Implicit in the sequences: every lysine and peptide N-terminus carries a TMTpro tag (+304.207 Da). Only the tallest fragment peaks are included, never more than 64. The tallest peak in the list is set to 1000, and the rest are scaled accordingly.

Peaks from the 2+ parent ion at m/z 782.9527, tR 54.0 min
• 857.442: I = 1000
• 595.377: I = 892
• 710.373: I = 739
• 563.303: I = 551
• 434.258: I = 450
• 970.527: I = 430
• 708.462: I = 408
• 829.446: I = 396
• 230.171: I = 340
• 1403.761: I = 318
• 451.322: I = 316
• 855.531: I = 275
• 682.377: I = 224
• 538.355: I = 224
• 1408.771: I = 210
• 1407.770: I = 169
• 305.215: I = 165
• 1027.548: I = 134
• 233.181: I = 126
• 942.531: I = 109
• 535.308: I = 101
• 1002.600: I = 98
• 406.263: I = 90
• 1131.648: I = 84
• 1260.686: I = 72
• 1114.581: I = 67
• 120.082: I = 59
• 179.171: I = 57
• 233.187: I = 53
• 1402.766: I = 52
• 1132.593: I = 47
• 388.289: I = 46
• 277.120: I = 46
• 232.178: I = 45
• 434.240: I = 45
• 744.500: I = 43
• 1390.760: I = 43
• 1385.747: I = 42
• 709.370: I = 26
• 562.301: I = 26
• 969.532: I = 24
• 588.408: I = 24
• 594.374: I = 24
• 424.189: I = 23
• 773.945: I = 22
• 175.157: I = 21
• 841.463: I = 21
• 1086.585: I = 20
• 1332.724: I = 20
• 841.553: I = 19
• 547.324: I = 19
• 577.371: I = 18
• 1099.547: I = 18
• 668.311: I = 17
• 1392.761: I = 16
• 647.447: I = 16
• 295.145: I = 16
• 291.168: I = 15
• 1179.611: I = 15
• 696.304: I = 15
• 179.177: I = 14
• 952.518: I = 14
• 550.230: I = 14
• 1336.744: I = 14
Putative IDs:
- EEFFIGSK, probability 0.99
PTMs: only the fixed ones | Chemical formula: C61[13C]14H115N11[15N]4O20 | Calculated monoisotopic mass: 1563.8794 Da | Matched intensity: 77% | Protein: Ceruloplasmin (Cp, Q61147) | Protein positions: 766-773 | Taxon: Mus musculus | Precursor neutral mass: 1563.891 Da
Labelled peaks: 120.082 -> Imm-F, 277.120 -> int(EF), 295.145 -> int(FF), 305.215 -> whole tag, 406.263 -> a1, 424.189 -> int(EFF), 434.258 -> b1, 451.322 -> y1, 535.308 -> a2, 538.355 -> y2, 563.303 -> b2, 577.371 -> y3-18, 595.377 -> y3, 682.377 -> a3, 708.462 -> y4, 710.373 -> b3, 773.945 -> precursor-18^2, 829.446 -> a4, 855.531 -> y5, 857.442 -> b4, 942.531 -> a5, 952.518 -> b5-18, 970.527 -> b5, 1002.600 -> y6, 1027.548 -> b6, 1086.585 -> a7, 1114.581 -> b7, 1131.648 -> y7

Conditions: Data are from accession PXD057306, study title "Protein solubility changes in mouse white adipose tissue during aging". Material from Mus musculus was analysed. Conditions of this sample: run type: fraction series; material: white adipose tissue; fraction: basic pH reverse phase fraction 34. Cleavage enzyme: trypsin. Fragmentation: HCD; instrument: Q Exactive HF.